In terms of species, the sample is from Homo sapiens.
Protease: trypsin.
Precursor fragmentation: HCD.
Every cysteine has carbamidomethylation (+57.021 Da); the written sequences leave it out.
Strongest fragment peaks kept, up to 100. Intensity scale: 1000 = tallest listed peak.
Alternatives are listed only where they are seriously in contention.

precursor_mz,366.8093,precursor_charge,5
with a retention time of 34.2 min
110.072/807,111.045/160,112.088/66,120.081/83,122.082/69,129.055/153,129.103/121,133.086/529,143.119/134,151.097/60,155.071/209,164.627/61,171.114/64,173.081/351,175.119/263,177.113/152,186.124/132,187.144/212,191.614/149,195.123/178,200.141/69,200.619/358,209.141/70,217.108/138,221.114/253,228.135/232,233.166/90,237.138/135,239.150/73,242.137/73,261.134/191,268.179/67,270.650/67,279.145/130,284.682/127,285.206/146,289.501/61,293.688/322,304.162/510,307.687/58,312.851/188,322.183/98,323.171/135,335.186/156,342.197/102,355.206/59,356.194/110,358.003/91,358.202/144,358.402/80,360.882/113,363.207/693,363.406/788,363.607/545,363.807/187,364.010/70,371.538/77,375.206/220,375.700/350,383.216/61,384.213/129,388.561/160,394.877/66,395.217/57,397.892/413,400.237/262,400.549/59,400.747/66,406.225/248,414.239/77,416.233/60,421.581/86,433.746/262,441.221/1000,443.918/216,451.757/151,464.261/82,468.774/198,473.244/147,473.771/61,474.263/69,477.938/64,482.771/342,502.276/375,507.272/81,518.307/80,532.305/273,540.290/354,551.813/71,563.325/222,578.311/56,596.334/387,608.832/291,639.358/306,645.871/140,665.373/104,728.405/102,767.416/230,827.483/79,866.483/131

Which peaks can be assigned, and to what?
{"175.119": "y1", "304.162": "y2", "441.221": "y3", "221.114": "y3++", "540.290": "y4", "270.650": "y4++", "639.358": "y5", "767.416": "y6", "384.213": "y6++", "866.483": "y7", "433.746": "y7++", "289.501": "y7+++", "502.276": "y8++", "335.186": "y8+++", "551.813": "y9++", "608.832": "y10++", "406.225": "y10+++", "665.373": "y11++", "443.918": "y11+++", "285.206": "b2", "200.619": "b3++", "307.687": "b5++", "728.405": "b6", "414.239": "b7++", "482.771": "b8++", "322.183": "b8+++", "532.305": "b9++", "355.206": "b9+++", "596.334": "b10++", "397.892": "b10+++", "645.871": "b11++", "375.206": "y6-H2O++", "375.700": "y6-NH3++", "268.179": "b2-NH3", "191.614": "b3-H2O++", "242.137": "b4-H2O++", "356.194": "b6-NH3++", "363.207": "prec-H2O^5", "363.406": "prec-NH3^5", "200.141": "internal-LN-CO", "228.135": "internal-LN", "464.261": "internal-LNVH", "110.072": "Imm-H", "112.088": "Imm-R-NH3", "363.607": "prec-NH3^5 13C", "363.807": "prec-NH3^5 13C2", "364.010": "prec-NH3^5 13C3"}

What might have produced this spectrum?
RKDTLNVHVQVVHER
Estimated confidence: almost certain
Also possible: n/a